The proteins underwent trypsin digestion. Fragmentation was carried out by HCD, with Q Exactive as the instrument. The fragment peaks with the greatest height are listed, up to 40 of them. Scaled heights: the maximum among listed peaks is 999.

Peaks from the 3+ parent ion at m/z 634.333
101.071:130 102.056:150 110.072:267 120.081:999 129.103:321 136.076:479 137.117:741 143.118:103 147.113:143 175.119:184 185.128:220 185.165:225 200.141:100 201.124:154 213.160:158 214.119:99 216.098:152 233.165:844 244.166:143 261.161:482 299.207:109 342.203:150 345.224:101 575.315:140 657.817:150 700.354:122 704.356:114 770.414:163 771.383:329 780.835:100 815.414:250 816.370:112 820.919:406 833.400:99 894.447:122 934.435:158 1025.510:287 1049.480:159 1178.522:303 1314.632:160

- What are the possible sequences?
  IFVGGIK[Label:13C(6)15N(2)]EDTEEYNLR[Label:13C(6)15N(4)] 0.99

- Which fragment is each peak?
  * 102.056 = imm E
* 120.081 = imm F
* 136.076 = imm Y
* 185.128 = y(1)+
* 214.119 = int(VGG)
* 233.165 = a(2)+
* 261.161 = b(2)+
* 575.315 = y(4)+
* 657.817 = y(10)++
* 704.356 = y(5)+
* 771.383 = y(13)++
* 816.370 = y(6)-NH3+
* 820.919 = y(14)++
* 833.400 = y(6)+
* 894.447 = y(15)++
* 1049.480 = y(8)+
* 1178.522 = y(9)+
* 1314.632 = y(10)+

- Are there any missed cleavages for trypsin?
  No site was missed.

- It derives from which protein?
  Heterogeneous nuclear ribonucleoprotein A3 (HNRNPA3, P51991, Homo sapiens), residues 128 to 143.

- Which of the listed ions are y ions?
  y1, y4, y5, y6, y8, y9, y10, y13, y14 and y15.